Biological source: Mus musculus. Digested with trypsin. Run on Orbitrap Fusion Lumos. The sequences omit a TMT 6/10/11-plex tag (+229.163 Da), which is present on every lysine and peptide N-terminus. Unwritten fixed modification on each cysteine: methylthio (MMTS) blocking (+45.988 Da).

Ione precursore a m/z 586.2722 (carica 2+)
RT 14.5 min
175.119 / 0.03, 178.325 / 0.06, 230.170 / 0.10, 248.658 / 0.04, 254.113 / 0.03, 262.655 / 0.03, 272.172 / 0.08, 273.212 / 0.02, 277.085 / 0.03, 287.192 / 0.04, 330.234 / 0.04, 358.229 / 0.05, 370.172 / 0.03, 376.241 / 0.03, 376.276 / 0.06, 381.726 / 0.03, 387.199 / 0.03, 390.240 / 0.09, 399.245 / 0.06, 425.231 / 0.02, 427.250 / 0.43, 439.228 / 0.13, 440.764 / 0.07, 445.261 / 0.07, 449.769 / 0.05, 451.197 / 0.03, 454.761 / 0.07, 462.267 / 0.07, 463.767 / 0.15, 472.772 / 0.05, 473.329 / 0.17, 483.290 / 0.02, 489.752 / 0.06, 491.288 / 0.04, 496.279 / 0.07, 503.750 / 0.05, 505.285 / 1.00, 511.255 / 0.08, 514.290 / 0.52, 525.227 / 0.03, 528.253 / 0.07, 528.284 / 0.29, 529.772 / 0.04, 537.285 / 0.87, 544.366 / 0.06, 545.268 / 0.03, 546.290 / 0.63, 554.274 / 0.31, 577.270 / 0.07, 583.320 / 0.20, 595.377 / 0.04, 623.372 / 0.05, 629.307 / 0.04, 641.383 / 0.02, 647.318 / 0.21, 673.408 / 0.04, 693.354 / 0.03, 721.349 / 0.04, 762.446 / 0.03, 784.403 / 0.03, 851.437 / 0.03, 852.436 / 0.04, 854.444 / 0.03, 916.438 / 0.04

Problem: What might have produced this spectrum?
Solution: GAS(ph)PVREM(ox) (very high, 99%)

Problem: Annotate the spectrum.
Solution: 230.170 is whole tag, 277.085 is y2-H2O+, 287.192 is b1+, 330.234 is a2+, 358.229 is b2+, 387.199 is y3-CH4SO+, 390.240 is b6-H3PO4++, 427.250 is b3-H3PO4+, 439.228 is b6++, 451.197 is y3+, 454.761 is b7-H3PO4++, 503.750 is b7++, 525.227 is b3+, 537.285 is p-H3PO4++, 554.274 is p-CH4SO++, 577.270 is p-H2O++, 583.320 is y5-CH4SO+, 623.372 is b5-H3PO4+, 629.307 is y5-H2O+, 647.318 is y5+, 693.354 is a5+, 721.349 is b5+

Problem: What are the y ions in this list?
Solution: y3 and y5.

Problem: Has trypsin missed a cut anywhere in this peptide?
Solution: Missed sites: 1, after R6.

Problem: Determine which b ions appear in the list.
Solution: b1, b2, b3, b5, b6 and b7.

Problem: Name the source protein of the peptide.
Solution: Isoform 3 of Obscurin (Obscn, A2AAJ9-3), residues 457 to 464 (other genes whose proteins hold it: 2).